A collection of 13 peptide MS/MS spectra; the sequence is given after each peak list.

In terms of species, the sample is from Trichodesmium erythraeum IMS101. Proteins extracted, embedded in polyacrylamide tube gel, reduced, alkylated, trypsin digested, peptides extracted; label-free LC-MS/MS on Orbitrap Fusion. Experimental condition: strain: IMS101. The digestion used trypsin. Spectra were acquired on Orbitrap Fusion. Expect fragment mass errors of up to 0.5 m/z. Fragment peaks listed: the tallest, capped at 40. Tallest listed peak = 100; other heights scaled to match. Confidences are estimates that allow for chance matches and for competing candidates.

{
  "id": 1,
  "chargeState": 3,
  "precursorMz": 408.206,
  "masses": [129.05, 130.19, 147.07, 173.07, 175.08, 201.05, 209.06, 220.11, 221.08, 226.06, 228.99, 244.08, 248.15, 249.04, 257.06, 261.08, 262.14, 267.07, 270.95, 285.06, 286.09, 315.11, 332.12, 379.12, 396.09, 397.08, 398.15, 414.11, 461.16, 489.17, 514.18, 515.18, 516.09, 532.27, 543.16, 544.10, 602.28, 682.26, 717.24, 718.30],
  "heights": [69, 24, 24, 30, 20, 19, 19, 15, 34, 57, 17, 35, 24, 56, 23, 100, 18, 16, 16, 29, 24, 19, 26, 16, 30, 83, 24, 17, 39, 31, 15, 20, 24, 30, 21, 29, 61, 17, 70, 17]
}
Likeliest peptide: MQHFFASINK - near certain, 99%
Ions assigned: 129.05 = y1-H2O | 147.07 = y1 | 244.08 = y2-NH3 | 261.08 = y2 | 267.07 = y5++ | 379.12 = b3-H2O | 397.08 = b3 | 398.15 = b3 iso1 | 414.11 = y7++ | 461.16 = y4 | 515.18 = y5-NH3 | 532.27 = y5 | 544.10 = b4

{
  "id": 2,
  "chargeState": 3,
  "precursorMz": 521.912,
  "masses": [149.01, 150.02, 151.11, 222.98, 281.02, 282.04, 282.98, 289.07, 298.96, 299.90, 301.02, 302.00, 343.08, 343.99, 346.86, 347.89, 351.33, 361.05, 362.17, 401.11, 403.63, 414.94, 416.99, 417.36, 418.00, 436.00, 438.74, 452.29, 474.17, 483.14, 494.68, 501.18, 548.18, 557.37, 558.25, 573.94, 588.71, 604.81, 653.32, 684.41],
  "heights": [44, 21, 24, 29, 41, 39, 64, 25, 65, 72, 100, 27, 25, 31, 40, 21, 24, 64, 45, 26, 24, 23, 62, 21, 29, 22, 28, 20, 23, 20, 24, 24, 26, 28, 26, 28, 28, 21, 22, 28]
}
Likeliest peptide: SSNVPGGPGQAM(ox)NFGK - very likely, 90%
Ions assigned: 289.07 = b3 | 351.33 = y3 | 483.14 = y9++ | 588.71 = y12++

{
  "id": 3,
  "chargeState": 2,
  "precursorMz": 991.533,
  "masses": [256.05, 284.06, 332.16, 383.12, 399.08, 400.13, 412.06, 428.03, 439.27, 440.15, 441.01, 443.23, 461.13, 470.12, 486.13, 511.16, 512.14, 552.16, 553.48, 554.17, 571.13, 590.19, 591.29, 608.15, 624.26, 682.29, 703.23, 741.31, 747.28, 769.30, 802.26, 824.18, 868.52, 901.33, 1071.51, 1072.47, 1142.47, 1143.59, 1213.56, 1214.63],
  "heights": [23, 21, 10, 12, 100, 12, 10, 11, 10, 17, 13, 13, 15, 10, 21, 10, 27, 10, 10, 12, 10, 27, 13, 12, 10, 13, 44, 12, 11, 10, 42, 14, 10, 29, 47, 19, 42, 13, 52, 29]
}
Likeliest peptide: GLSPWDIAAGIVVLEEAGGK - very likely, 90%
Ions assigned: 332.16 = y4 | 461.13 = y5 | 590.19 = y6 | 591.29 = y6 iso1 | 703.23 = y7 | 741.31 = a7 | 769.30 = b7 | 802.26 = y8 | 901.33 = y9 | 1071.51 = y11 | 1072.47 = y11 iso1 | 1142.47 = y12 | 1143.59 = y12 iso1 | 1213.56 = y13 | 1214.63 = y13 iso1

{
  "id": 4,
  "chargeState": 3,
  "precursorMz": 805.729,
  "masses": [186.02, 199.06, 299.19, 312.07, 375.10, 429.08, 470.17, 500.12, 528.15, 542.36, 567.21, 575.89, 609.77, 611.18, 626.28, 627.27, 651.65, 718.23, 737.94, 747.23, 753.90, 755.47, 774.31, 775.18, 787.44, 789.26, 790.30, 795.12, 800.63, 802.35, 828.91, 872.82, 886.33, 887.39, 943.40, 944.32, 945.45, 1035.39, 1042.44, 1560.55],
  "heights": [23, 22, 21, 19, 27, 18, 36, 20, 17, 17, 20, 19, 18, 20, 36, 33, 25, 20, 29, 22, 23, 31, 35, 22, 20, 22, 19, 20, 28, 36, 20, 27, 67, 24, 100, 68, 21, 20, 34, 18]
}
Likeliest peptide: ANINM(ox)LLAEADNSVGPYGVASHR - very likely, 90%
Ions assigned: 186.02 = b2 | 299.19 = b3 | 312.07 = y2 | 470.17 = y4 | 626.28 = y6 | 789.26 = y7 | 886.33 = y8 | 887.39 = y8 iso1 | 943.40 = y9 | 944.32 = y9 iso1 | 1042.44 = y10

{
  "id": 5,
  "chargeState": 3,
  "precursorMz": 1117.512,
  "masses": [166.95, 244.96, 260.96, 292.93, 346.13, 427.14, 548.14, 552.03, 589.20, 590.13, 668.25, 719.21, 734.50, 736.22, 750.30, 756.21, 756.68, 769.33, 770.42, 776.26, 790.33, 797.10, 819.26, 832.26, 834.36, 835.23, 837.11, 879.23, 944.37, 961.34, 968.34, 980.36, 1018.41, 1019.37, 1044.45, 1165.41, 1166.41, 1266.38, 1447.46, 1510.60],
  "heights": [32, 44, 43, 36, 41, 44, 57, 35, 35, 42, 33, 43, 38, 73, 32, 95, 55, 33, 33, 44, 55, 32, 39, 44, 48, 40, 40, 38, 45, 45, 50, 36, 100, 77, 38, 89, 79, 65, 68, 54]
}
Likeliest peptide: QMALYEINDTGYQALEPM(ox)TFGGNLEQDASK - very likely, 90%
Ions assigned: 427.14 = b4-NH3 | 548.14 = y5 | 589.20 = b5-H2O | 590.13 = b5-NH3 or b10++ | 719.21 = b6-NH3 | 736.22 = b6 | 790.33 = y7 | 832.26 = b7-NH3 | 961.34 = y9 | 1018.41 = y10 | 1019.37 = y10 iso1 | 1165.41 = y11 | 1166.41 = y11 iso1 | 1266.38 = y12 | 1510.60 = y14

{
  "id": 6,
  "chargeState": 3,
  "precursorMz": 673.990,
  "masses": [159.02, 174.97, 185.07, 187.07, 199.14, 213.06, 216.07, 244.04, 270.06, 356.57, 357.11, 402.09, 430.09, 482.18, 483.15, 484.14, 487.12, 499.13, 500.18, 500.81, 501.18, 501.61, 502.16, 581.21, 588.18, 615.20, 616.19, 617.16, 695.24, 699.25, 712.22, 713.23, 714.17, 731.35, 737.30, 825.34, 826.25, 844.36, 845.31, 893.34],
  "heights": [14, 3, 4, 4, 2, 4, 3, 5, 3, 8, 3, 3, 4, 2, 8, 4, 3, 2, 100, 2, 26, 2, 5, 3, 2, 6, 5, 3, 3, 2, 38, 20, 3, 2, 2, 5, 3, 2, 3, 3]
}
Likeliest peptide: SVGWWTYSEVLPDPNNR - near certain, 99%
Ions assigned: 159.02 = immonium W | 174.97 = y1 | 187.07 = b2 | 216.07 = a3 | 244.04 = b3 | 356.57 = y6++ | 402.09 = a4 | 430.09 = b4 | 482.18 = y4-H2O | 483.15 = y4-NH3 | 500.18 = y4 | 588.18 = a5 | 615.20 = y5 | 695.24 = y6-NH3 | 699.25 = b6-H2O | 712.22 = y6 | 713.23 = y6 iso1 | 825.34 = y7 | 826.25 = y7 iso1

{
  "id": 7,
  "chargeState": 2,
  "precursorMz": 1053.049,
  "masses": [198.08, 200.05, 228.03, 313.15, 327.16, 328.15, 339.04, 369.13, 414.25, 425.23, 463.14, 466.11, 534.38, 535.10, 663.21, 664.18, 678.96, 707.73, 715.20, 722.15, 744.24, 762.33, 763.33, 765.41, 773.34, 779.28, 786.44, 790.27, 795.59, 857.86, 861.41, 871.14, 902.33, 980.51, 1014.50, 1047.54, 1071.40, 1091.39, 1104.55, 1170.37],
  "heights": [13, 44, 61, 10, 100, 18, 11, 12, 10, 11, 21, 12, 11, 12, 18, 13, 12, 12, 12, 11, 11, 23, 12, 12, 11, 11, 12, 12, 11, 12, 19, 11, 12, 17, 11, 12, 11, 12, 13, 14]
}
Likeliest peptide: NLVVYGENLNQVVEANTTK - very likely, 90%
Ions assigned: 200.05 = a2 | 228.03 = b2 | 327.16 = b3 | 463.14 = y4 | 663.21 = y6 | 744.24 = y7-H2O | 762.33 = y7 | 763.33 = y7 iso1 | 861.41 = y8

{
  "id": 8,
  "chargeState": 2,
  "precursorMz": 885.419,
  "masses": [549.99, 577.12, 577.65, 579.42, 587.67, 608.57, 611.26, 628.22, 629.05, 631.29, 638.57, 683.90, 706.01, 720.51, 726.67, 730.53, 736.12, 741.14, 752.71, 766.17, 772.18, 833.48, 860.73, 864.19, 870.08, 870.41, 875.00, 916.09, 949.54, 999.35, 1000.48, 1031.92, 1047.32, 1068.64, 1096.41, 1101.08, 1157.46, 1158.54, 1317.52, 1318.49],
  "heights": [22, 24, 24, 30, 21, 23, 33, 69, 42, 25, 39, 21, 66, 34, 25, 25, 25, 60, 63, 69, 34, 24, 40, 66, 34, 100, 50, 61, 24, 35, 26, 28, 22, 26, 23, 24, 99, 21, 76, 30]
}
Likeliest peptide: ASFFC(cam)GTEGGQPATIAR - very likely, 90%
Ions assigned: 579.42 = y12++ | 628.22 = y6 | 870.41 = y9 | 999.35 = y10 | 1000.48 = y10 iso1 | 1157.46 = y12 | 1158.54 = y12 iso1 | 1317.52 = y13 | 1318.49 = y13 iso1

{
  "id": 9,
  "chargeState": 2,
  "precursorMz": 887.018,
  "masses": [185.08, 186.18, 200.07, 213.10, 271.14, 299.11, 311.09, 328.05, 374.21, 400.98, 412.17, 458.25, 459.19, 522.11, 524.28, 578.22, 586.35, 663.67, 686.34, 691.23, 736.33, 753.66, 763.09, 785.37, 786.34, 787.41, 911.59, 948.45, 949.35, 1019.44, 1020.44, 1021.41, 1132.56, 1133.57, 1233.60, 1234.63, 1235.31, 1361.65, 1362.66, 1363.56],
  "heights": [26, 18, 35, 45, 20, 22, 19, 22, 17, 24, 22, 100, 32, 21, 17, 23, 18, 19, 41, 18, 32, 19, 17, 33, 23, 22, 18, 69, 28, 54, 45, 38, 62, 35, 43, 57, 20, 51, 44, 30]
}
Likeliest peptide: LVAQQTLAYVLDGILR - near certain, 99%
Ions assigned: 185.08 = a2 | 213.10 = b2 | 271.14 = y2-NH3 | 412.17 = b4 | 458.25 = y4 | 459.19 = y4 iso1 | 522.11 = b5-H2O | 686.34 = y6 | 736.33 = b7-H2O | 785.37 = y7 | 948.45 = y8 | 949.35 = y8 iso1 | 1019.44 = y9 | 1132.56 = y10 | 1133.57 = y10 iso1 | 1233.60 = y11 | 1361.65 = y12 | 1362.66 = y12 iso1

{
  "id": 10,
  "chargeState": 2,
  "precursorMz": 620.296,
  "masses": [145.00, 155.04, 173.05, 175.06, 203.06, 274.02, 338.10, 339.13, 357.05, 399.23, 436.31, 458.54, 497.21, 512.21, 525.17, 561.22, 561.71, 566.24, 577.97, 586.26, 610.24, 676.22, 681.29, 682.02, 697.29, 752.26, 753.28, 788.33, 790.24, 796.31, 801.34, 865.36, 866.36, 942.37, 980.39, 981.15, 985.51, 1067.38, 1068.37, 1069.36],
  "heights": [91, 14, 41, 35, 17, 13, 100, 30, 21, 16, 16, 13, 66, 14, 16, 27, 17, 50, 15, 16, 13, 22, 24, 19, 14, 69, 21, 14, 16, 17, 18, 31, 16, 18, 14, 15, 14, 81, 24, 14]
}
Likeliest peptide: TASDIADIDYR - near certain, 99%
Ions assigned: 145.00 = a2 | 155.04 = b2-H2O | 173.05 = b2 | 175.06 = y1 | 338.10 = y2 | 357.05 = b4-H2O | 566.24 = y4 | 681.29 = y5 | 752.26 = y6 | 753.28 = y6 iso1 | 865.36 = y7 | 866.36 = y7 iso1 | 980.39 = y8 | 1067.38 = y9 | 1068.37 = y9 iso1

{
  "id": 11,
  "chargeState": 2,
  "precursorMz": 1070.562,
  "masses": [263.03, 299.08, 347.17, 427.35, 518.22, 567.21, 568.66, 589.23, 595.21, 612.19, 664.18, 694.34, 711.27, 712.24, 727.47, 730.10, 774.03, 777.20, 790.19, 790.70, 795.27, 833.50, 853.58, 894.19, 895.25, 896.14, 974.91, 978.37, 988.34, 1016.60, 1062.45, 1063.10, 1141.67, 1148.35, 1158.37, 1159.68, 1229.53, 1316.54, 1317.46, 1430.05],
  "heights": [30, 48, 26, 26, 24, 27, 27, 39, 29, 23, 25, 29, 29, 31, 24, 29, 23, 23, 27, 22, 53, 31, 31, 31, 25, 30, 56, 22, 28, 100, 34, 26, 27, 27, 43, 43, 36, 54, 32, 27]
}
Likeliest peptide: IGQIAEVLSAPNENDELTVK - very likely, 90%
Ions assigned: 299.08 = b3 | 347.17 = y3 | 589.23 = y5 | 595.21 = b6-NH3 | 612.19 = b6 | 694.34 = b7-NH3 | 711.27 = b7 | 1158.37 = y10 | 1229.53 = y11 | 1316.54 = y12 | 1317.46 = y12 iso1

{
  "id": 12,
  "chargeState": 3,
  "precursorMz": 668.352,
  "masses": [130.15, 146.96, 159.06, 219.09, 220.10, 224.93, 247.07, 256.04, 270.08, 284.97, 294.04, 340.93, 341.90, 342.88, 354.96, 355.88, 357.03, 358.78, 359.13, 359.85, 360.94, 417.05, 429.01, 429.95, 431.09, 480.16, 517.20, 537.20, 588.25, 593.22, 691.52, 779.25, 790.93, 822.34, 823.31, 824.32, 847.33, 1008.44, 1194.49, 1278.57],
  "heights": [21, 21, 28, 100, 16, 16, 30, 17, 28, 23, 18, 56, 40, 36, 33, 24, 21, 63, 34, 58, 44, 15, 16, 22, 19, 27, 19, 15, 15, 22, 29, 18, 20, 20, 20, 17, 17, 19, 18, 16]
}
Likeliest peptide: VFISSVINAHIDQVWM(ox)K - near certain, 99%
Ions assigned: 146.96 = y1 | 159.06 = immonium W | 219.09 = a2 | 247.07 = b2 | 294.04 = y2 | 480.16 = y3 | 517.20 = b5-NH3 | 537.20 = y8++ | 779.25 = y13++ | 822.34 = y6 | 1278.57 = b12-H2O

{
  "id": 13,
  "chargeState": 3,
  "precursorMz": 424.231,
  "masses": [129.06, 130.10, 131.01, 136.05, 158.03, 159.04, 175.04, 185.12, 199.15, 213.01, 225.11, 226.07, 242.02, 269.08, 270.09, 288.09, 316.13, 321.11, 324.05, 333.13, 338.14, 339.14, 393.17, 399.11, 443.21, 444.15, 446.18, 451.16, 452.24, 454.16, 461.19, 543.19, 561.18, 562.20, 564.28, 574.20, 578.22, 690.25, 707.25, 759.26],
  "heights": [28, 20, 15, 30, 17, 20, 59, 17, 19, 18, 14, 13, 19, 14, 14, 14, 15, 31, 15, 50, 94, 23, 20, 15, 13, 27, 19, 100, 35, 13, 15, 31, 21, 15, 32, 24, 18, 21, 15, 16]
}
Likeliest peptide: KYTANELIYR - near certain, 99%
Ions assigned: 136.05 = immonium Y | 158.03 = y1-NH3 | 175.04 = y1 | 321.11 = y2-NH3 | 338.14 = y2 | 393.17 = b3 | 446.18 = b4-H2O | 451.16 = y3 | 452.24 = y3 iso1 | 564.28 = y4 | 578.22 = b5 | 707.25 = b6